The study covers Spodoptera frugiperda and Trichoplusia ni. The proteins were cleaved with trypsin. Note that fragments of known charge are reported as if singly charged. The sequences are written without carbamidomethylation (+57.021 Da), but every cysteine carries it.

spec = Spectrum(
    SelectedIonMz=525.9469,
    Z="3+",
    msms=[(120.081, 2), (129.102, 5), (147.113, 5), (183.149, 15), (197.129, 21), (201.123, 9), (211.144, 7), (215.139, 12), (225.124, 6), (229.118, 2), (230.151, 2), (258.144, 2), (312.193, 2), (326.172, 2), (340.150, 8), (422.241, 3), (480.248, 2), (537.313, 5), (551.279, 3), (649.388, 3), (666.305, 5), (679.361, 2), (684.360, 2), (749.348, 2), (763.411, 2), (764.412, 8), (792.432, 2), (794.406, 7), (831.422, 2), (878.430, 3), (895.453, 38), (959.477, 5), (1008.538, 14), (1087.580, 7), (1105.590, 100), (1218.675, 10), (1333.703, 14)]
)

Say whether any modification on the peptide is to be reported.
No modifications to list.

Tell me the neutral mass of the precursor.
It comes to 1574.819 Da, via (m/z − 1.00728) × 3.

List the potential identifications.
ELDLPITKDEFQK
Confidence: 99%
Close rivals: none

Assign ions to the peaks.
imm F 120.081
y1-H2O 129.102
y1 147.113
internal LP-CO 183.149
internal LD-CO 201.123
internal LP 211.144
a2 215.139
b2-H2O 225.124
internal LD 229.118
internal TK 230.151
y2-NH3 258.144
internal PIT 312.193
internal DLP 326.172
b3-H2O 340.150
y3 422.241
y4 551.279
y5 666.305
internal PITKDE 684.360
y6 794.406
y7-NH3 878.430
y7 895.453
y8 1008.538
y9-H2O 1087.580
y9 1105.590
y10 1218.675
y11 1333.703

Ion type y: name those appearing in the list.
y1, y3, y4, y5, y6, y7, y8, y9, y10 and y11.

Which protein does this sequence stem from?
pseudouridine 5'-phosphatase (LOC113499518, A0A7E5W575, Trichoplusia ni), residues 62 to 74.